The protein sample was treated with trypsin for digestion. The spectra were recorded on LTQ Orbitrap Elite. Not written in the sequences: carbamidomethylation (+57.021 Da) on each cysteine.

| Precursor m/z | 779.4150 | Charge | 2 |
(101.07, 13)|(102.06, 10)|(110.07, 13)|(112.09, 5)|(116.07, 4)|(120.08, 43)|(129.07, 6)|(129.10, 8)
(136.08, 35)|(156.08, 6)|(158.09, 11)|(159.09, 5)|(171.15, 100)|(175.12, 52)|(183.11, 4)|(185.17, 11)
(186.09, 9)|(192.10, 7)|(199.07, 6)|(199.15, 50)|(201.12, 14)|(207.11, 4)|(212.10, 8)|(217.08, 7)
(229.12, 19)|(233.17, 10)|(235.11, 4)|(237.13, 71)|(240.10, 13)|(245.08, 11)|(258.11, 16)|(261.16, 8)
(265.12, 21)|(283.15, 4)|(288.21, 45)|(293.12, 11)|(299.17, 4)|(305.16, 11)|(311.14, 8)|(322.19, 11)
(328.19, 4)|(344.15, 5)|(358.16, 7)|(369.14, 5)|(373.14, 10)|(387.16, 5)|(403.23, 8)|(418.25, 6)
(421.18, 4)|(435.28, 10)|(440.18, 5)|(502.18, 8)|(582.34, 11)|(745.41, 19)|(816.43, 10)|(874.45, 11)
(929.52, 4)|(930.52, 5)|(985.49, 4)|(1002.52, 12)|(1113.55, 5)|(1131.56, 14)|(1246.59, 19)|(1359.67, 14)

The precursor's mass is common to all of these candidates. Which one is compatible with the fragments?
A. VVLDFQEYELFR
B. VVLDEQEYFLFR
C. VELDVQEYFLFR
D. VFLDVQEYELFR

B, namely VVLDEQEYFLFR. How many b and y ions match? 7 for A, 11 for B, 8 for C and 3 for D.

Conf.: confident, 99%
Assignments: 175.12 -> y1+ | 322.19 -> y2+ | 435.28 -> y3+ | 582.34 -> y4+ | 745.41 -> y5+ | 874.45 -> y6+ | 1002.52 -> y7+ | 1131.56 -> y8+ | 1246.59 -> y9+ | 1359.67 -> y10+ | 199.15 -> b2+ | 158.09 -> y1-NH3+ | 305.16 -> y2-NH3+ | 418.25 -> y3-NH3+ | 985.49 -> y7-NH3+ | 1113.55 -> y8-H2O+ | 171.15 -> a2+ | 201.12 -> internal LD-CO | 217.08 -> internal DE-CO | 229.12 -> internal LD | 233.17 -> internal FL-CO | 240.10 -> internal EQ-H2O | 245.08 -> internal DE | 258.11 -> internal EQ | 261.16 -> internal FL | 265.12 -> internal EY-CO | 283.15 -> internal YF-CO | 293.12 -> internal EY | 311.14 -> internal YF | 328.19 -> internal VLD | 358.16 -> internal LDE | 369.14 -> internal EQE-H2O | 373.14 -> internal DEQ | 387.16 -> internal EQE | 421.18 -> internal QEY | 440.18 -> internal EYF | 502.18 -> internal DEQE | 101.07 -> imm. Q | 102.06 -> imm. E | 112.09 -> imm. R-NH3 | 120.08 -> imm. F | 136.08 -> imm. Y